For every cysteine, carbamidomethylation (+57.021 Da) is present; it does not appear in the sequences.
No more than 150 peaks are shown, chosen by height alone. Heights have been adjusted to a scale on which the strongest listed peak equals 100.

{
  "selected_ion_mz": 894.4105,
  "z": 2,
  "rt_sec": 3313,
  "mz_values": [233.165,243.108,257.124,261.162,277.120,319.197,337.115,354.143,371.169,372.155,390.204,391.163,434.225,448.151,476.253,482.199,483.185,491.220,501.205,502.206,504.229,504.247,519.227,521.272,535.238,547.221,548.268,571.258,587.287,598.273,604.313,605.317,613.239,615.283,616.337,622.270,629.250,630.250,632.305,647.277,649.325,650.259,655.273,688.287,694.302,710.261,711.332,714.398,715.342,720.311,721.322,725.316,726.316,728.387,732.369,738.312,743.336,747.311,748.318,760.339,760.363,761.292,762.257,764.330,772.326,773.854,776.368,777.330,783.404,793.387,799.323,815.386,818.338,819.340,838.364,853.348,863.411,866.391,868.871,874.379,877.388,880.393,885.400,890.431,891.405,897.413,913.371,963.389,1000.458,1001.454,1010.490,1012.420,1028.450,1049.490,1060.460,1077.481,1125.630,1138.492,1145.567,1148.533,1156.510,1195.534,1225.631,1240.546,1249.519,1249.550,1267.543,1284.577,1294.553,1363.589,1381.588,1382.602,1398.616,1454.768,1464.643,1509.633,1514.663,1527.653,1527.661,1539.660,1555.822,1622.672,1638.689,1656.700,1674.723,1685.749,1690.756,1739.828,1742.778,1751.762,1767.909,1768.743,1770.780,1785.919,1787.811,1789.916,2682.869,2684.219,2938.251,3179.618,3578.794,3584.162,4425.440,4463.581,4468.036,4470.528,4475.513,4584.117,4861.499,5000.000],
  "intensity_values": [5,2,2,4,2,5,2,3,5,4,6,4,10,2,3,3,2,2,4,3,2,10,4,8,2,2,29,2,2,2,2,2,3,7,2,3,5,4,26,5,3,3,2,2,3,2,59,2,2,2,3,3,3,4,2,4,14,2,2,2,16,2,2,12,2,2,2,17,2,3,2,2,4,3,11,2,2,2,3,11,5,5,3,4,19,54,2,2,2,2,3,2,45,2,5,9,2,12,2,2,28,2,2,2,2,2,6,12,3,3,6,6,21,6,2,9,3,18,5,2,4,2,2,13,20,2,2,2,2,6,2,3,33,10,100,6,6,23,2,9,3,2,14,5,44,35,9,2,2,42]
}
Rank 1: IFENQQMWYNDATK
Confidence: confident, 99%
Mods: none; Molecular formula: C80H114N20O25S; Theoretical neutral mass: 1786.7985 Da; Intensity explained: 56%; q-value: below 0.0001; Residues whose order the peaks leave open: A12-K14
Fragment assignments:
233.165	a(2)
243.108	internal NQ
257.124	internal QQ
261.162	b(2)
277.120	internal FE
319.197	y(3)
354.143	internal ENQ-18
371.169	internal NQQ
372.155	internal ENQ
390.204	b(3)
391.163	internal FEN
434.225	y(4)
476.253	a(4)
502.206	internal NQQM
504.247	b(4)
548.268	y(5)
604.313	a(5)
615.283	b(5)-17
632.305	b(5)
694.302	y(6)-17
711.332	y(6)
732.369	a(6)
743.336	b(6)-17
760.363	b(6)
764.330	y(12)^2
863.411	a(7)
874.379	b(7)-17
880.393	y(7)-17
885.400	p-18^2
891.405	b(7)
897.413	y(7)
1028.450	y(8)
1049.490	a(8)
1060.460	b(8)-17
1077.481	b(8)
1138.492	y(9)-18
1156.510	y(9)
1240.546	b(9)
1267.543	y(10)-17
1284.577	y(10)
1381.588	y(11)-17
1382.602	y(11)-17 iso1
1398.616	y(11)
1509.633	y(12)-18
1527.653	y(12)
1656.700	y(13)-18
1674.723	y(13)
1787.811	p

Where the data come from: The sample was sourced from Adineta vaga. Experimental condition: material: whole animal soluble protein extract. The peptides result from digestion with trypsin. MS instrument: timsTOF Pro.